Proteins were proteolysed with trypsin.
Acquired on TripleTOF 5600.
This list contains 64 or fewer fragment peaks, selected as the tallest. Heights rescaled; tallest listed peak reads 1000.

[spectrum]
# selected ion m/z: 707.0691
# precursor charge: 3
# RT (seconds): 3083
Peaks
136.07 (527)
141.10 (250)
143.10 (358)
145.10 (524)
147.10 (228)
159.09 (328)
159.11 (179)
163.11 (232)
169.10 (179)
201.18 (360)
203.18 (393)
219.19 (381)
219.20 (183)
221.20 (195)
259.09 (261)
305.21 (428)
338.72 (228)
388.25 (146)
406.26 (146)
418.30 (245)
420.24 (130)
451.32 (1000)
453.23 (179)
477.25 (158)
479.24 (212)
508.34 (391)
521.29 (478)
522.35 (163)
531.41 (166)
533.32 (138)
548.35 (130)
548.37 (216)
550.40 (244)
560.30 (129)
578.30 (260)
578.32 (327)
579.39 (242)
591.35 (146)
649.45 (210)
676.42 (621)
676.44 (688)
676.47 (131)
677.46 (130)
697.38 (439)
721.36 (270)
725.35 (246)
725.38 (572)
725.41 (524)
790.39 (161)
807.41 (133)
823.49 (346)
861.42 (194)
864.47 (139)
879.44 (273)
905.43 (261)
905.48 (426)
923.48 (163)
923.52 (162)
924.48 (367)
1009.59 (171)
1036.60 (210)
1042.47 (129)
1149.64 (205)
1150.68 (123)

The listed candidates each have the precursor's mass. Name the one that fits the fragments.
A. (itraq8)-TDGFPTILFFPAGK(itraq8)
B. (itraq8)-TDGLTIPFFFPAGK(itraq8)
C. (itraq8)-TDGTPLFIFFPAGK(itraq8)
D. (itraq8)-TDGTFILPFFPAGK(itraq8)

Pick A, (itraq8)-TDGFPTILFFPAGK(itraq8).

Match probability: 99%
Fragment matches:
305.21,cleaved tag
338.72,y4++
406.26,b1+
451.32,y1+
508.34,y2+
521.29,b2+
560.30,b3-H2O+
578.32,b3+
676.44,y4+
697.38,a4+
725.38,b4+
823.49,y5+
905.48,b6-H2O+
923.48,b6+
1149.64,b8+